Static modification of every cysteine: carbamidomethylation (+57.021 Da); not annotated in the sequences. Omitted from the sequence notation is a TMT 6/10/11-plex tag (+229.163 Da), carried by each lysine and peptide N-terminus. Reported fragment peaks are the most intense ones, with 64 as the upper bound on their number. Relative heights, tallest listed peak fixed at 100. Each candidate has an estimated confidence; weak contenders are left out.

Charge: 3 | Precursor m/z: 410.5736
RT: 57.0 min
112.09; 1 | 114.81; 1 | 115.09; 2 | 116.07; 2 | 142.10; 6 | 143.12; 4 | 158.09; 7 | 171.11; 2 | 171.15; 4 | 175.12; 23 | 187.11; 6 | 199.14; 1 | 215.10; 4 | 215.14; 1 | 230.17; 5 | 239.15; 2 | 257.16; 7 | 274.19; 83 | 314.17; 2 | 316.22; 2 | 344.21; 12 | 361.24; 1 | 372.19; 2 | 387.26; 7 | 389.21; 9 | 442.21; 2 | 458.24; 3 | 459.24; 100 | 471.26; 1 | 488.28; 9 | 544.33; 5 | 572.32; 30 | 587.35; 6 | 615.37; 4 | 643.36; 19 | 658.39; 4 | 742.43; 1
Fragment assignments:
- 112.09: Imm-R-NH3
- 143.12: internal-AV-CO
- 158.09: y1-NH3+
- 171.11: internal-AV
- 171.15: internal-VV-CO
- 175.12: y1+
- 187.11: internal-VD-CO
- 199.14: internal-VV
- 215.10: internal-VD
- 230.17: intact tag
- 257.16: y2-NH3+
- 274.19: y2+
- 314.17: internal-VVD
- 316.22: a1+
- 344.21: b1+
- 372.19: y3-NH3+
- 389.21: y3+
- 442.21: b2-NH3+
- 459.24: b2+
- 471.26: y4-NH3+
- 488.28: y4+
- 544.33: a3+
- 572.32: b3+
- 587.35: y5+
- 615.37: a4+
- 643.36: b4+
- 658.39: y6+
- 742.43: b5+
Shortlist: {"NDLAVVDVR": 0.99}
PTMs: only the fixed ones
Calculated mass: 1228.6978 Da
Protein: Nucleolin (NCL, P19338)
Location: 334-342
Taxon: Homo sapiens
Order not fixed by the main ion series: none

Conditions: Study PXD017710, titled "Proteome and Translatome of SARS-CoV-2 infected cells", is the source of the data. The specimen is from Homo sapiens. Sample details: run type: fraction series; material: cells; fraction: 2. Protein cleavage by trypsin. Fragment spectra were generated by HCD and measured on Q Exactive HF.